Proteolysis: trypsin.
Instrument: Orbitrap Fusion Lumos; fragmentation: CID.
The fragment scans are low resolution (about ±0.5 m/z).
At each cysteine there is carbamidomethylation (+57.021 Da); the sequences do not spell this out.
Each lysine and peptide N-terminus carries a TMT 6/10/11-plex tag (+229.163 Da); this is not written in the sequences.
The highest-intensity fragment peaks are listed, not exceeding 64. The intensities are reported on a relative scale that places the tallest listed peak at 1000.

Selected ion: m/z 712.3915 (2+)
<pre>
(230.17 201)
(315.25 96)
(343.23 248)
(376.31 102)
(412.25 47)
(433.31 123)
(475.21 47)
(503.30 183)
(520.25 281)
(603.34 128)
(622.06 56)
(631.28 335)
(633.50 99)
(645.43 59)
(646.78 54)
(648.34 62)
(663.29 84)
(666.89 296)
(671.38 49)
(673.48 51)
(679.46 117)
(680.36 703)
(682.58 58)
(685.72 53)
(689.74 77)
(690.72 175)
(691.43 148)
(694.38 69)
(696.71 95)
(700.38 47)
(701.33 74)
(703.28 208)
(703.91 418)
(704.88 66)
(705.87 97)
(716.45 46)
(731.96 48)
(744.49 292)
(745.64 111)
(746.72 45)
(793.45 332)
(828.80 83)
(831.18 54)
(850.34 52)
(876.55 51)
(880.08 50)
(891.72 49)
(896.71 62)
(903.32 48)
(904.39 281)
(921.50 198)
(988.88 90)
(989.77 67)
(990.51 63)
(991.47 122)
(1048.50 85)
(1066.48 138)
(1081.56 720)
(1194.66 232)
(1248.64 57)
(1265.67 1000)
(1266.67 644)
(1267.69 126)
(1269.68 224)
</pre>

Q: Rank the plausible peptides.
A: {"LCQLCSGK": "99%"}

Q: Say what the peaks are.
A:
a(1) 315.25
b(1) 343.23
y(1) 376.31
y(2) 433.31
a(2) 475.21
b(2) 503.30
y(3) 520.25
a(3) 603.34
b(3) 631.28
y(4)-NH3 663.29
y(4) 680.36
prec-H2O²⁺ 703.28
a(4) 716.45
b(4) 744.49
b(4) 13C 745.64
y(5) 793.45
a(5) 876.55
b(5) 904.39
y(6) 921.50
b(6) 991.47
b(7) 1048.50
y(7) 1081.56

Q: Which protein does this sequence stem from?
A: Inhibitor of carbonic anhydrase (Inhca, A0ABK0LXQ3), residues 292 to 299; the same sequence is also encoded elsewhere (other genes: 1).

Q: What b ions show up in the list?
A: b1, b2, b3, b4, b5, b6 and b7.

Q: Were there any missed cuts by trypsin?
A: Missed sites: 0.

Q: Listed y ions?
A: y1, y2, y3, y4, y5, y6 and y7.